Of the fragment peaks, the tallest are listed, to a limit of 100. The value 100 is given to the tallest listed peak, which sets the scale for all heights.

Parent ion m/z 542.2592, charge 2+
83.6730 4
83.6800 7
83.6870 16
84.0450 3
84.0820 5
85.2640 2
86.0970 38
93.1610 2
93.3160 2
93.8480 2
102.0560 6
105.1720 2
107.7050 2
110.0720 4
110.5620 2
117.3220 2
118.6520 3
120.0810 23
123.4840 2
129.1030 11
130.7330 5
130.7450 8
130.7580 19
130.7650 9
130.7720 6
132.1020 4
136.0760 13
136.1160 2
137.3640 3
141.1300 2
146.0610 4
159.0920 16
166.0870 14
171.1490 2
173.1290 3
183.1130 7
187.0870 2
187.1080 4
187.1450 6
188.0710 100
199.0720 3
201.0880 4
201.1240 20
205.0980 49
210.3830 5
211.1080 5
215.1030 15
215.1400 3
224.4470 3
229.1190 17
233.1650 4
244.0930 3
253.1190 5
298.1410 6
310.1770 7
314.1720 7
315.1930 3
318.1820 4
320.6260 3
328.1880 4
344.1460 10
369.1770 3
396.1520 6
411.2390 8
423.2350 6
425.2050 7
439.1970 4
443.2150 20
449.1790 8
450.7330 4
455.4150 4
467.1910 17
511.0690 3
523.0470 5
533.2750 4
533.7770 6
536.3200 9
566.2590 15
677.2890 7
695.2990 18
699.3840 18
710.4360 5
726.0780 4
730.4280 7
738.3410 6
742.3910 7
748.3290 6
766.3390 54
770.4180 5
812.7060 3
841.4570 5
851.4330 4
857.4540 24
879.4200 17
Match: EEHAVEALW
Conf.: 0.99
Formula: C49H70N12O16
Monoisotopic mass: 1082.5033 Da
Matched intensity: 34%
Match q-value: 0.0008
Neutral mass: 1082.504 Da
Order taken from the database: E1-H3
Annotated peaks: 84.0450 [Imm-E-H2O], 86.0970 [Imm-L/I], 102.0560 [a1+], 110.0720 [Imm-H], 159.0920 [Imm-W], 187.0870 [y1-H2O+], 205.0980 [y1+], 314.1720 [internal-EAL], 318.1820 [y2+], 396.1520 [b3+], 439.1970 [a4+], 449.1790 [b4-H2O+], 467.1910 [b4+], 566.2590 [b5+], 677.2890 [b6-H2O+], 695.2990 [b6+], 738.3410 [a7+], 748.3290 [b7-H2O+], 766.3390 [b7+], 851.4330 [a8+], 879.4200 [b8+]

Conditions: Derived from Homo sapiens. The sample: material: xenograft tumor from NSG mouse; clinical group: acute myeloid leukemia; extract: MHC class I peptides. The experiment did not involve protease digestion of the sample. The instrument was Q Exactive HF.